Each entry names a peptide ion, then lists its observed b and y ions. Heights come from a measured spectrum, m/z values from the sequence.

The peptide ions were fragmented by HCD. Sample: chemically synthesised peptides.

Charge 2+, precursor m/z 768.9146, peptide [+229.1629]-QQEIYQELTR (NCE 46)
175.119 55 <y1>
276.167 10 <y2>
358.229 50 <b1>
389.251 15 <y3>
405.211 5 <y6^2>
486.287 44 <b2>
518.293 4 <y4>
526.275 2 <y8^2>
615.330 100 <b3>
646.352 3 <y5>
728.414 36 <b4>
809.415 5 <y6>
891.477 10 <b5>
922.499 4 <y7>
1019.536 3 <b6>
1051.542 1 <y8>
1179.600 1 <y9>

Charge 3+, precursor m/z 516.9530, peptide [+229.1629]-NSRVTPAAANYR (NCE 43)
175.119 94 <y1>
294.177 48 <b3^2>
338.182 18 <y2>
343.711 3 <b4^2>
344.213 48 <b1>
381.698 7 <y7^2>
394.235 18 <b5^2>
431.245 42 <b2>
442.761 6 <b6^2>
452.225 10 <y3>
478.280 64 <b7^2>
513.798 58 <b8^2>
523.262 27 <y4>
549.317 16 <b9^2>
559.807 1 <y10^2>
587.346 6 <b3>
594.299 51 <y5>
603.323 4 <y11^2>
606.338 13 <b10^2>
665.337 60 <y6>
687.870 6 <b11^2>
762.389 100 <y7>
787.462 2 <b5>
863.437 19 <y8>
955.552 6 <b7>
962.505 16 <y9>
1026.589 9 <b8>
1097.626 2 <b9>
1211.669 2 <b10>

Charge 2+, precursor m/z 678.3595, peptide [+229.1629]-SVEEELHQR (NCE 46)
175.119 65 <y1>
303.178 19 <y2>
317.202 40 <b1>
416.271 21 <b2>
440.236 15 <y3>
545.313 42 <b3>
553.320 25 <y4>
674.356 63 <b4>
682.363 13 <y5>
803.398 100 <b5>
811.406 9 <y6>
916.482 21 <b6>
940.448 5 <y7>
1039.517 5 <y8>

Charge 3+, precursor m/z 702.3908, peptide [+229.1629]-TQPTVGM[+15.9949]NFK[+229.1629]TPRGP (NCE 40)
116.071 7 <y1>
173.092 13 <y2>
329.193 12 <y3>
331.218 62 <b1>
426.246 55 <y4>
442.779 4 <y6^2>
459.276 100 <b2>
516.314 10 <y7^2>
527.294 18 <y5>
556.329 5 <b3>
573.335 17 <y8^2>
657.377 88 <b4>
756.445 23 <b5>
813.467 20 <b6>
823.948 5 <y13^2>
884.552 10 <y6>
1031.620 6 <y7>
1145.663 6 <y8>

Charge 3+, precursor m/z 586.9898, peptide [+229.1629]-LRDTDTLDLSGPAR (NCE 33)
175.119 27 <y1>
307.695 21 <b3^2>
343.209 6 <y3>
343.254 2 <b1>
400.230 18 <y4>
415.732 100 <b5^2>
466.256 14 <b6^2>
487.262 43 <y5>
522.798 11 <b7^2>
580.311 98 <b8^2>
600.346 56 <y6>
614.382 2 <b3>
636.854 11 <b9^2>
680.370 9 <b10^2>
708.880 22 <b11^2>
715.373 27 <y7>
792.925 8 <b13^2>
828.457 10 <y8>
830.457 3 <b5>
929.505 30 <y9>
931.505 6 <b6>
1145.580 6 <y11>
1159.616 8 <b8>

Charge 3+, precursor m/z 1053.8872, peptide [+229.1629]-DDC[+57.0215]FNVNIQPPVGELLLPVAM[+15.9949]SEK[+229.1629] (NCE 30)
345.197 4 <b1>
376.276 11 <y1>
460.224 5 <b2>
503.776 38 <y7^2>
505.318 6 <y2>
560.318 8 <y8^2>
592.350 10 <y3>
620.255 5 <b3>
739.386 6 <y4>
767.323 5 <b4>
810.423 10 <y5>
864.494 1 <y14^2>
881.366 13 <b5>
909.491 3 <y6>
913.021 70 <y15^2>
977.050 1 <y16^2>
980.435 21 <b6>
1006.544 96 <y7>
1094.477 23 <b7>
1119.628 16 <y8>
1207.562 28 <b8>
1232.712 8 <y9>
1335.620 100 <b9>
1345.796 2 <y10>
1531.860 3 <y12>
1727.981 2 <y14>
1825.034 4 <y15>

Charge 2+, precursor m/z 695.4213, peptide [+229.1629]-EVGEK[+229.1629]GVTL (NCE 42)
132.102 2 <y1>
233.150 7 <y2>
332.218 4 <y3>
359.213 100 <b1>
458.281 34 <b2>
501.305 17 <b5^2>
515.303 19 <b3>
516.319 7 <y8^2>
529.816 44 <b6^2>
579.350 26 <b7^2>
629.874 11 <b8^2>
644.345 37 <b4>
746.497 18 <y5>
875.540 6 <y6>
932.561 16 <y7>
1031.630 15 <y8>
1058.625 3 <b6>

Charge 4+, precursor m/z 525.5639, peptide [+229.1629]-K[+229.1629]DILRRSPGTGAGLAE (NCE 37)
148.060 55 <y1>
219.098 21 <y2>
351.731 5 <b2^2>
528.331 1 <b10^3>
547.338 5 <b11^3>
571.018 10 <b12^3>
590.025 100 <b13^3>
620.916 1 <b6^2>
627.719 29 <b14^3>
651.398 6 <b15^3>
702.455 9 <b2>
884.533 9 <b13^2>

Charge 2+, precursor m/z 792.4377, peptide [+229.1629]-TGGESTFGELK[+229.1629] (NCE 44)
331.218 46 <b1>
376.276 100 <y1>
388.239 23 <b2>
445.261 36 <b3>
489.360 61 <y2>
574.303 66 <b4>
618.402 11 <y3>
661.335 48 <b5>
675.424 34 <y4>
762.383 34 <b6>
822.492 21 <y5>
909.452 17 <b7>
923.540 7 <y6>
966.473 23 <b8>
1010.572 10 <y7>
1095.516 27 <b9>
1208.600 5 <b10>
1253.657 5 <y10>

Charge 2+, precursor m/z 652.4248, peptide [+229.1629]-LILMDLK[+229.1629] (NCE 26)
343.254 44 <b1>
376.276 16 <y1>
456.338 43 <b2>
489.360 100 <y2>
569.422 30 <b3>
604.387 20 <y3>
700.463 15 <b4>
735.427 31 <y4>
815.490 90 <b5>
848.511 42 <y5>
928.574 10 <b6>
961.595 42 <y6>

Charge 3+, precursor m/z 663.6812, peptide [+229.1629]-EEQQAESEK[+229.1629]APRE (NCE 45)
359.213 92 <b1>
401.214 47 <y3>
415.258 27 <y5^2>
472.251 28 <y4>
488.255 100 <b2>
523.296 17 <y7^2>
616.314 90 <b3>
744.373 56 <b4>
815.410 19 <b5>
843.441 9 <b11^2>
944.452 15 <b6>
958.552 7 <y6>
1031.484 7 <b7>
1045.584 12 <y7>
1160.527 8 <b8>
1245.664 8 <y9>

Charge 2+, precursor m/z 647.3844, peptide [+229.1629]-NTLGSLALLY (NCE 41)
182.081 8 <y1>
295.165 6 <y2>
344.213 7 <b1>
445.261 17 <b2>
558.345 17 <b3>
615.366 24 <b4>
702.398 100 <b5>
815.482 77 <b6>
886.520 95 <b7>
999.604 9 <b8>

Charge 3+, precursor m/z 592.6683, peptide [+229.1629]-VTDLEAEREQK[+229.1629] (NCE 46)
329.239 38 <b1>
376.276 44 <y1>
395.243 16 <y4^2>
430.286 12 <b2>
459.764 2 <y5^2>
495.283 16 <y6^2>
504.334 25 <y2>
545.313 100 <b3>
559.804 2 <y7^2>
572.314 3 <b8^2>
616.346 24 <y8^2>
633.377 21 <y3>
636.835 1 <b9^2>
658.397 27 <b4>
673.859 2 <y9^2>
724.383 6 <y10^2>
787.440 27 <b5>
858.477 8 <b6>
987.520 4 <b7>
1447.759 1 <y10>